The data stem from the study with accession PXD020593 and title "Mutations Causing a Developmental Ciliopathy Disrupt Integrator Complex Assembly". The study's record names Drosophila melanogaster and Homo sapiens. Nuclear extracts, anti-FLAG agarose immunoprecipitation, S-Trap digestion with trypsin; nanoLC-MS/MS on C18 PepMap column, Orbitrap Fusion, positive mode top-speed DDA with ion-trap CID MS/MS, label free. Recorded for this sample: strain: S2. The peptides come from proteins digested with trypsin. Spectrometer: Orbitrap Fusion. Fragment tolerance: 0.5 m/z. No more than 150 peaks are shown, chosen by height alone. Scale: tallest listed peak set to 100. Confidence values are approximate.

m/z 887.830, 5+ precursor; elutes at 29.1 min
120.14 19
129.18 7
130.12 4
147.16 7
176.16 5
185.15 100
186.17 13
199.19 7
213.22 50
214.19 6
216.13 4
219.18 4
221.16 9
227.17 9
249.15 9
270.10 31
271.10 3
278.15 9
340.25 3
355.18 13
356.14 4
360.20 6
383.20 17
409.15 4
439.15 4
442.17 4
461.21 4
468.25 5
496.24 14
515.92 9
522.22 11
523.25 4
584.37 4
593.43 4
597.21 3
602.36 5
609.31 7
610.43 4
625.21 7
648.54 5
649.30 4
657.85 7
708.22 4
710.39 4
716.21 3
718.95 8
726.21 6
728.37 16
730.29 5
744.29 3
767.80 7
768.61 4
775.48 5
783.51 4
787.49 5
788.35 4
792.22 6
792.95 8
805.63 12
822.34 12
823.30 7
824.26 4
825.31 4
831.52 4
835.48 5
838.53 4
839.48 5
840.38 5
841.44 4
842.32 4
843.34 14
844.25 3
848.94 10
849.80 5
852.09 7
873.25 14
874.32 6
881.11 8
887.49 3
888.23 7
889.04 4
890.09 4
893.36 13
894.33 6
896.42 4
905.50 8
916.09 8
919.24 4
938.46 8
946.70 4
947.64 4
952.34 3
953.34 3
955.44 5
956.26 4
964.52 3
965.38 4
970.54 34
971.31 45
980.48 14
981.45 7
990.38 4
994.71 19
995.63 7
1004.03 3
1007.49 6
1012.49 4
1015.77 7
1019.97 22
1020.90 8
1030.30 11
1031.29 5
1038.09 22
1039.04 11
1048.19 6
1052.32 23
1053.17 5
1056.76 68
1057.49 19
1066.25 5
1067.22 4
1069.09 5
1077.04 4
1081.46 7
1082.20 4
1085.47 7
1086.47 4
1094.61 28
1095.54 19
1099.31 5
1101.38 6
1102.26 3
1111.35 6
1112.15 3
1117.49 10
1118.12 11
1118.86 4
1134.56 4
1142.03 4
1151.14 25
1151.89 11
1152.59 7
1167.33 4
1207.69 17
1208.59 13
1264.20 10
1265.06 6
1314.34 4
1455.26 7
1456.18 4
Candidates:
#1 IVFTGEGDHEPESQPGDIIILLDEKEHSTFAHAGQDLMMK (confidence 99%)
Modifications: none
Formula: C194H300N50O65S2
Calculated monoisotopic mass: 4434.1148 Da
Share of listed intensity explained: 36%
Cleavages seen: 19 of 39
Protein: DnaJ-like-2, isoform A (Droj2, Q9VFV9)
Protein positions: 228-267
Precursor neutral mass: 4434.114 Da
Fragment ions: 120.14 immonium F | 147.16 y1 | 185.15 a2 | 213.22 b2 | 278.15 y2 | 360.20 b3 | 383.20 y6^2+ | 409.15 y3 | 461.21 b4 | 515.92 y9^2+ | 522.22 y4 | 523.25 y4 iso1 | 718.95 y13^2+ | 805.63 y21^3+ | 822.34 y7 | 823.30 y7 iso1 | 843.34 y22^3+ | 893.36 y8 | 894.33 y8 iso1 | 938.46 b9-H2O or y25^3+ | 970.54 y26^3+ | 980.48 y17^2+ | 1030.30 y9 | 1031.29 y9 iso1 | 1038.09 y18^2+ | 1057.49 a10 or b29-H2O^3+ | 1094.61 y19^2+ | 1151.14 y20^2+ | 1207.69 y21^2+ | 1264.20 y22^2+